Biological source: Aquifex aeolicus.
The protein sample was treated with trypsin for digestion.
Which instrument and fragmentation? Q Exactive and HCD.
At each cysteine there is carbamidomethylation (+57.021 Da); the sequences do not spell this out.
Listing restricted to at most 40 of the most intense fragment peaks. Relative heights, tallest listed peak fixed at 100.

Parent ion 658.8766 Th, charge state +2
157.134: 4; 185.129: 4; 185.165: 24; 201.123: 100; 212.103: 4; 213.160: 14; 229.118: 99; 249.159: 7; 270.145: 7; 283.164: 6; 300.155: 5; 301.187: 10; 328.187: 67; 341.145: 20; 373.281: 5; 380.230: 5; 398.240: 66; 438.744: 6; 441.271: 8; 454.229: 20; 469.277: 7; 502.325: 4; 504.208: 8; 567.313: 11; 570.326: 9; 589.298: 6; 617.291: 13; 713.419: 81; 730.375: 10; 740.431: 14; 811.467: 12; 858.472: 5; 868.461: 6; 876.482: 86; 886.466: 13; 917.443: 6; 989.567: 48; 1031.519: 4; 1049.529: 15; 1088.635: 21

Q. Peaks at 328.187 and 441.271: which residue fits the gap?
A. They sit 113.084 apart, and that matches leucine or isoleucine (L/I) (residue mass 113.084).

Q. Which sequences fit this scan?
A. DIVIYPNEILK [very high]

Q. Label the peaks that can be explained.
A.
y3 373.281
y4 502.325
y6 713.419
y7 876.482
y7^2 438.744
y8 989.567
y9 1088.635
b2 229.118
b3 328.187
b4 441.271
y7-18 858.472
a2 201.123
internal IV-28 185.165
internal PN 212.103
internal IV 213.160
internal PNE 341.145
internal PNEI 454.229
internal YPNE 504.208
internal PNEIL 567.313
Likely co-fragmented peptide: EVDKPVFAYIAGITAPPGK, charge 3, m/z 658.36; its peaks: y3 301.187, y4 398.240, y5 469.277, y6 570.326, y8 740.431, y9 811.467, b8 886.466, b9 1049.529